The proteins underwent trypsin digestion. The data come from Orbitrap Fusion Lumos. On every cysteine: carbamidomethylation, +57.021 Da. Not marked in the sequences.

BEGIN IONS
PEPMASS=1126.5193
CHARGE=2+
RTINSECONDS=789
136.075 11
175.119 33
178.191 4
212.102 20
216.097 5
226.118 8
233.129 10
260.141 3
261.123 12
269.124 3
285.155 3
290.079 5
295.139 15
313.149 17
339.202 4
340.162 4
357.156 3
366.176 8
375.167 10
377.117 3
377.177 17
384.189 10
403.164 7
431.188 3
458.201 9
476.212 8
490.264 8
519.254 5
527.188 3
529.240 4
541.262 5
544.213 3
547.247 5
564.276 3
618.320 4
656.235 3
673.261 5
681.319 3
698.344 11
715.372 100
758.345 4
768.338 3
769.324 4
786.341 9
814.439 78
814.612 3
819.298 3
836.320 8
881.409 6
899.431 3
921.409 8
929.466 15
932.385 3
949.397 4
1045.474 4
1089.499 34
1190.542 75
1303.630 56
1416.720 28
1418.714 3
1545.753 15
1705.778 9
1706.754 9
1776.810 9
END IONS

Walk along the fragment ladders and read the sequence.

Given a precursor m/z of 1126.5193 and a charge of 2+, the neutral mass equals 2251.024 Da.

From a start of water plus a proton (19.018), the y ions read from the C-terminal end:
y1 175.119: +156.101 = R
y3 377.177: +202.058 = possibly A + M, or D + S
y4 490.264: +113.087 = L/I
y5 618.320: +128.056 = Q
y6 715.372: +97.052 = P
y7 814.439: +99.067 = V
y8 929.466: +115.027 = D
y9 1089.499: +160.033 = C(+57.02)
y10 1190.542: +101.043 = T
y11 1303.630: +113.088 = L/I
y12 1416.720: +113.090 = L/I
y13 1545.753: +129.033 = E
y14 1705.778: +160.025 = C(+57.02)
y15 1776.810: +71.032 = A
Step from the final y ion to the whole peptide (MH+): 475.22 = a gap that this step does not resolve

The b ladder begins at 1.007 (a proton) and is read from the N-terminus:
b2 261.123: +260.116 = possibly L/I + M(+15.99), or P + Y
b3 375.167: +114.044 = N
b4 476.212: +101.045 = T
b5 547.247: +71.035 = A
b7 836.320: +289.073 = possibly C(+57.02) + E
b8 949.397: +113.077 = L/I

Combined: {260.116}NTACELLTCDVPQL{202.058}R. These steps give only the mass of each gap. Any L could be I.

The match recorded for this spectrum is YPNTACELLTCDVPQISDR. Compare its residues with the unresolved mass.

- YP: calculated 260.116, observed 260.116
- SD: calculated 202.059, observed 202.058
The peptide's calculated mass is 2251.025 Da.

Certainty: 0.99
Assigned peaks: 175.12 = y1 +R; 377.18 = y3 +SD; 490.26 = y4 +I; 618.32 = y5 +Q; 715.37 = y6 +P; 814.44 = y7 +V; 929.47 = y8 +D; 1089.50 = y9 +C; 1190.54 = y10 +T; 1303.63 = y11 +L; 1416.72 = y12 +L; 1545.75 = y13 +E; 1705.78 = y14 +C; 1776.81 = y15 +A; 261.12 = b2 +YP; 375.17 = b3 +N; 476.21 = b4 +T; 547.25 = b5 +A; 836.32 = b7 +CE; 949.40 = b8 +L; 698.34 = y6-NH3; 357.16 = b3-H2O; 458.20 = b4-H2O; 529.24 = b5-H2O; 819.30 = b7-NH3; 932.39 = b8-NH3; 1045.47 = b9-NH3; 233.13 = a2; 519.25 = a5; 921.41 = a8; 212.10 = internal-PN; 216.10 = internal-NT; 226.12 = internal-PQ; 290.08 = internal-CE; 295.14 = internal-PNT-H2O; 313.15 = internal-PNT; 339.20 = internal-PQI; 384.19 = internal-PNTA; 403.16 = internal-CEL; 541.26 = internal-PQISD; 544.21 = internal-PNTAC; 673.26 = internal-PNTACE; 136.08 = immonium Y